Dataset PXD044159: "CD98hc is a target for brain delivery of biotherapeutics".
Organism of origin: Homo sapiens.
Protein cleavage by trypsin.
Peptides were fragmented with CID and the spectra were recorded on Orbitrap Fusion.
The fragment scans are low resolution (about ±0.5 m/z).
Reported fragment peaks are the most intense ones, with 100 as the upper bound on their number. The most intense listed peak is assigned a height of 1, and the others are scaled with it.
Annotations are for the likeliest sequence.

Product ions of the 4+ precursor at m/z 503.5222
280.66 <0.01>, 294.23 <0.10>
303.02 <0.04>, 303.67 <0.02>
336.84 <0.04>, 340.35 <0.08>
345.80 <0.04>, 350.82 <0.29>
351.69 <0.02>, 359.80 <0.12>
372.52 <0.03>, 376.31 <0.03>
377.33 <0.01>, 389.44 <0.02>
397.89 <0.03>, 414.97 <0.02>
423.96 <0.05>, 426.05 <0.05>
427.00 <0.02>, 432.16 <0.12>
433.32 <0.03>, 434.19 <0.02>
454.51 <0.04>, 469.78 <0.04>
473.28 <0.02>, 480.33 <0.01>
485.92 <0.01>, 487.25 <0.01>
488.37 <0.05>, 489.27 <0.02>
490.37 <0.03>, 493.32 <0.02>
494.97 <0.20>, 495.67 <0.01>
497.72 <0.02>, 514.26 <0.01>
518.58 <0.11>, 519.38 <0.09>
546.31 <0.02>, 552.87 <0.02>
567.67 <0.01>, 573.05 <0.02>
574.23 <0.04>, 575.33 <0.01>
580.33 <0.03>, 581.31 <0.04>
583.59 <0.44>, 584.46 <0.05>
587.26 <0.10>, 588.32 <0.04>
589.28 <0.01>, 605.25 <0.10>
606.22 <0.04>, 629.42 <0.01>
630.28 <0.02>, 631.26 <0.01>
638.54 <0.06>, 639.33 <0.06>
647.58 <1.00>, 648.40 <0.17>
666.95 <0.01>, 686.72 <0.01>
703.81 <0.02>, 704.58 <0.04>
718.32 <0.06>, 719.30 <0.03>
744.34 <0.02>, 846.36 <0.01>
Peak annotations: 376.31 is y1 +K(+229.16); 518.58 is y6^2; 583.59 is y7^2 +E; 647.58 is y8^2 +Q; 432.16 is y8^3; 605.25 is b3 +(+229.16)-C(+57.02)QS; 718.32 is b4 +L; 359.80 is b4^2; 587.26 is b3-H2O; 340.35 is y3^2 or y6-H2O^3; 606.22 is b3 13C; 719.30 is b4 13C
Putative peptide: (+229.16)-C(+57.02)QSLQEELDFRK(+229.16) (confidence 0.99)
PTMs: a TMT 6/10/11-plex tag on the N-terminus, carbamidomethylation on C1 and a TMT 6/10/11-plex tag on K12 | Bonds covered: 5 of 11 | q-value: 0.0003 | Species: Homo sapiens | Neutral mass: 2010.060 Da | Residues whose order the peaks leave open: C1-S3, E7-R11